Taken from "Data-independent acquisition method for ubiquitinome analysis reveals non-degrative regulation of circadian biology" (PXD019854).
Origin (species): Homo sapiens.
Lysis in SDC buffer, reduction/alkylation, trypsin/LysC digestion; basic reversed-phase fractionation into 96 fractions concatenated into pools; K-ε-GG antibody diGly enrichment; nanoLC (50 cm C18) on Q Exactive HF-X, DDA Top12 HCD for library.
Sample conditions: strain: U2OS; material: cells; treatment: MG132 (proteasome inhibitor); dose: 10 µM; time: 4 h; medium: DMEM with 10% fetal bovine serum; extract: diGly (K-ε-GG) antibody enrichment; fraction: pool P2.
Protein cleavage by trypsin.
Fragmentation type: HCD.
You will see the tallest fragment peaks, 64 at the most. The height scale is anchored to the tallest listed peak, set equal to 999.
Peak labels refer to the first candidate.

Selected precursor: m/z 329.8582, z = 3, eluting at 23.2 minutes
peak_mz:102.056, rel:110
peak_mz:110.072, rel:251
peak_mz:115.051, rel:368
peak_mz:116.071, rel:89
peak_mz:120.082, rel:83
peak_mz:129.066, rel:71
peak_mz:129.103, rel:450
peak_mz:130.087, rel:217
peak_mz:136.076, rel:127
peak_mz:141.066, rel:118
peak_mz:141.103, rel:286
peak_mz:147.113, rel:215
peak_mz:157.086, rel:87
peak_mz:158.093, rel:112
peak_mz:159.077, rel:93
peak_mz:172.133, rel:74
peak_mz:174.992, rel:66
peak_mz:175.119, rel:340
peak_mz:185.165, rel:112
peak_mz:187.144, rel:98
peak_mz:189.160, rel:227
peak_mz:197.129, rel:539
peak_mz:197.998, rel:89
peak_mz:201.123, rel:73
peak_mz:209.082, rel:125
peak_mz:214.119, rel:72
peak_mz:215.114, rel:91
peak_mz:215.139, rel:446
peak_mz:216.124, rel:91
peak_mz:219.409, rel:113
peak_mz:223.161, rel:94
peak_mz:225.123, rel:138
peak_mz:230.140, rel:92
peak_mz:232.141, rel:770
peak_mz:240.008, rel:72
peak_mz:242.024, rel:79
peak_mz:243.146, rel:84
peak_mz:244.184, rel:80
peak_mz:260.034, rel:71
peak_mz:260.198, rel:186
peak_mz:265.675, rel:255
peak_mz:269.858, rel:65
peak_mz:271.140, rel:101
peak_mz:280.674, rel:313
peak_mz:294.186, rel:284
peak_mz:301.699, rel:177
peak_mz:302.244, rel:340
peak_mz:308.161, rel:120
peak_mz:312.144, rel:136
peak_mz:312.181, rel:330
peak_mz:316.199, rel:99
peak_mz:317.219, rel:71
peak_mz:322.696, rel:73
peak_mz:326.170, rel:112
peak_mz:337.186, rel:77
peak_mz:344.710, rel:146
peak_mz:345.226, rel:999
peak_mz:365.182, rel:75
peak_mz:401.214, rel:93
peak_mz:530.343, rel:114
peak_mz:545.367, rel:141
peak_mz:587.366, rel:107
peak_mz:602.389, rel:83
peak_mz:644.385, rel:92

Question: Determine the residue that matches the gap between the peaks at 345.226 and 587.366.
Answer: The spacing of 242.140 matches lysine (K) with a diglycine remnant of ubiquitin, whose residue mass is 242.138.

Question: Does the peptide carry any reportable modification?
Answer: Yes. To be listed: a diglycine remnant of ubiquitin on K5.

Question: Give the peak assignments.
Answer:
m/z 102.056: a1
m/z 158.093: y1-NH3
m/z 175.119: y1
m/z 215.114: y2-NH3
m/z 215.139: a2
m/z 225.123: b2-H2O
m/z 232.141: y2
m/z 294.186: y4(2+)
m/z 322.696: y5(2+)
m/z 326.170: b3-H2O
m/z 345.226: y3
m/z 401.214: int. TGK(gg)
m/z 587.366: y4
m/z 644.385: y5

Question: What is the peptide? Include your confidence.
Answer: ELTGK(gg)LGR (99%)

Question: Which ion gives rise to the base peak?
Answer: That peak, m/z 345.226, is y3: the last 3 residues (LGR), charge 1+.

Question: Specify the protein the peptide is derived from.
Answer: Neuronal pentraxin receptor (NPTXR, O95502), residues 153 to 160.

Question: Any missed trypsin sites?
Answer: The peptide contains none.